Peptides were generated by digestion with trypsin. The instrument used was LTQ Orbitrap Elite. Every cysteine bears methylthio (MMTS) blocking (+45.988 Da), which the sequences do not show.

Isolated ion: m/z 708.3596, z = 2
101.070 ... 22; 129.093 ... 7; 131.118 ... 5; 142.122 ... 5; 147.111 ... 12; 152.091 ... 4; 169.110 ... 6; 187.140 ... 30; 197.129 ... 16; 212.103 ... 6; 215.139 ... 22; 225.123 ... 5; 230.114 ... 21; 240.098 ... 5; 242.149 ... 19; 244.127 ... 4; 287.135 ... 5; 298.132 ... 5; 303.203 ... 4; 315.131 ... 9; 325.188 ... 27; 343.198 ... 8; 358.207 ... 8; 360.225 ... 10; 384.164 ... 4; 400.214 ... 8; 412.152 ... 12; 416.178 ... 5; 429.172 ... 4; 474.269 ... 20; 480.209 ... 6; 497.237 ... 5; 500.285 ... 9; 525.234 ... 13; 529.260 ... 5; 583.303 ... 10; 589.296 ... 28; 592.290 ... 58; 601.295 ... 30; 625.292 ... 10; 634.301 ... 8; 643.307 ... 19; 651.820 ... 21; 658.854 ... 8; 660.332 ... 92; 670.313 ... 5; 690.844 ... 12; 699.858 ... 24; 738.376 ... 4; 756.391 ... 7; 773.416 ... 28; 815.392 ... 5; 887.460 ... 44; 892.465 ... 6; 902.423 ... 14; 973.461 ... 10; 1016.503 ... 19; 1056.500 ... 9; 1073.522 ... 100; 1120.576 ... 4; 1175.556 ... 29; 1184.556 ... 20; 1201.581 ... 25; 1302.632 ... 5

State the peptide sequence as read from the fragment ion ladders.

The precursor appears at m/z 708.3596 with charge 2+; its neutral mass is 1414.705 Da.

y ladder as read from the C-terminus, with water plus a proton (19.018) as the base:
y1 147.111: +128.093 = K
y ion 303.203: +156.092 = a gap (could be R, or G + V, in either order)
y ion 360.225: +57.022 = G
y ion 474.269: +114.044 = N
y ion 589.296: +115.027 = D
y ion 660.332: +71.036 = A
y ion 773.416: +113.084 = L/I
y ion 887.460: +114.044 = N
y ion 1016.503: +129.043 = E
y ion 1073.522: +57.019 = G
y ion 1201.581: +128.059 = Q
y ion 1302.632: +101.051 = T
Remaining mass between the last y ion and MH+: 113.08 = L/I

In the b series, reading runs from the N-terminus and begins at a proton (1.007):
b2 215.139: +214.132 = a gap (could be L/I + T, in either order)
b3 343.198: +128.059 = Q
b ion 529.260: +186.062 = a gap (could be W, or A + D, or E + G, in either order)
b ion 643.307: +114.047 = N
b ion 756.391: +113.084 = L/I
b ion 1056.500: +300.109 = a gap (could be H + Y, or N + W, in either order)

These singly charged ions give only part of the sequence: LTQGENLADNG<gap 156.092>K. L stands for leucine or isoleucine, which have the same mass.

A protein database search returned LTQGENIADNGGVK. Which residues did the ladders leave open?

156.092: GV, 156.090 by calculation
The peptide's calculated mass is 1414.705 Da.

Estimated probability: 99%
Fragment matches: 147.111 [y1 +K]; 303.203 [y3 +GV]; 360.225 [y4 +G]; 474.269 [y5 +N]; 589.296 [y6 +D]; 660.332 [y7 +A]; 773.416 [y8 +I]; 887.460 [y9 +N]; 1016.503 [y10 +E]; 1073.522 [y11 +G]; 1201.581 [y12 +Q]; 601.295 [y12^2+]; 1302.632 [y13 +T]; 651.820 [y13^2+]; 215.139 [b2 +LT]; 343.198 [b3 +Q]; 529.260 [b5 +GE]; 643.307 [b6 +N]; 756.391 [b7 +I]; 1056.500 [b10 +ADN]; 1184.556 [y12-NH3]; 592.290 [y12-H2O^2+]; 197.129 [b2-H2O]; 325.188 [b3-H2O]; 625.292 [b6-H2O]; 738.376 [b7-H2O]; 212.103 [TQ-H2O internal]; 230.114 [TQ internal]; 287.135 [TQG internal]; 315.131 [QGE internal]; 416.178 [TQGE internal]; 429.172 [QGEN internal]; 101.070 [immonium Q]